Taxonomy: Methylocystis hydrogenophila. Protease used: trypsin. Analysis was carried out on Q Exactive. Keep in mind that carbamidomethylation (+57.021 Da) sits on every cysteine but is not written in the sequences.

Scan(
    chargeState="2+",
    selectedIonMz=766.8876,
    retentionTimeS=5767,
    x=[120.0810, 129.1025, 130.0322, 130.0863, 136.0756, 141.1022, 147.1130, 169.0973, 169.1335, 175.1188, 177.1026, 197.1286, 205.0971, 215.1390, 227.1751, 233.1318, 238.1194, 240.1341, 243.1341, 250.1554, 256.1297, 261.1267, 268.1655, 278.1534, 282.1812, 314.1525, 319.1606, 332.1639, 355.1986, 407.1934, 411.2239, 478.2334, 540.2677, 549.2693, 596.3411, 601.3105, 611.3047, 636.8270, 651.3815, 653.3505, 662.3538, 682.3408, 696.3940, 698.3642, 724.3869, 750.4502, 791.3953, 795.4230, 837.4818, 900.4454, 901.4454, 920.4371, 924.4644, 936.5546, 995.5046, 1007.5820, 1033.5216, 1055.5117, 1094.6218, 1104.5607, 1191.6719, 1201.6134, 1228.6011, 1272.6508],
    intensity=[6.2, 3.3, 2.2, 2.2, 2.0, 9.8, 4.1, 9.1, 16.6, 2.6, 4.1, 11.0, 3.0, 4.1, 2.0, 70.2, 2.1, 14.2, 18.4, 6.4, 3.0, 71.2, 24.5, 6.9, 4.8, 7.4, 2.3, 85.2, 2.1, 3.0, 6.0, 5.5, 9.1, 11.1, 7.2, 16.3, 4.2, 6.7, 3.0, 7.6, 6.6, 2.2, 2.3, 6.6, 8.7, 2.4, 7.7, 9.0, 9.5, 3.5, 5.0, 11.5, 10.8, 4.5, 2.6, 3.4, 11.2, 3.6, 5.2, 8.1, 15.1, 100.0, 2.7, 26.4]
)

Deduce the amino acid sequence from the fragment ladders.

The neutral mass of the precursor (m/z 766.8876, 2+) is 1531.761 Da.

y-ion ladder, read starting at the C-terminus, from H2O plus a proton (19.018):
y1 147.1130: +128.0952 = K
y2 278.1534: +131.0404 = M
y3 407.1934: +129.0400 = E
y4 478.2334: +71.0400 = A
y5 549.2693: +71.0359 = A
y6 662.3538: +113.0845 = L/I
y7 791.3953: +129.0415 = E
y8 920.4371: +129.0418 = E
y9 1033.5216: +113.0845 = L/I
y10 1104.5607: +71.0391 = A
y11 1201.6134: +97.0527 = P
y12 1272.6508: +71.0374 = A
Last y -> MH+ (whole peptide): 260.12 = a gap that fits L/I + M(+15.99), or P + Y (order open)

b series, N-terminal end first, starting from the mass of a proton (1.007):
b2 261.1267: +260.1194 = a gap that fits L/I + M(+15.99), or P + Y (order open)
b3 332.1639: +71.0372 = A

Combined: [260.1194]APALEELAAEMK. These steps give only the mass of each gap. L = Leu or Ile.

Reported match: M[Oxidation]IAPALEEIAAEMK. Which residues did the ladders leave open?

The gap of 260.1194 is M[Oxidation]I, calculated 260.119.
The peptide's calculated mass is 1531.763 Da.

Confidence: 99%
Fragment matches: {"1201.6134": "y_11+", "332.1639": "b_3+", "261.1267": "b_2+", "233.1318": "a_2+", "1272.6508": "y_12+", "268.1655": "b_3-CH4SO+", "243.1341": "int. LE", "601.3105": "y_11++", "240.1341": "int. APA", "920.4371": "y_8+", "1033.5216": "y_9+", "549.2693": "y_5+", "197.1286": "b_2-CH4SO+", "141.1022": "int. AP-CO", "169.0973": "int. AP", "540.2677": "int. PALEE", "1104.5607": "y_10+", "791.3953": "y_7+", "653.3505": "int. PALEEI", "314.1525": "b_3-H2O+", "278.1534": "y_2+", "636.8270": "y_12++", "662.3538": "y_6+", "411.2239": "int. PALE", "478.2334": "y_4+", "282.1812": "int. IAP", "147.1130": "y_1+", "215.1390": "int. LE-CO", "129.1025": "y_1-H2O+", "407.1934": "y_3+", "130.0863": "y_1-NH3+"}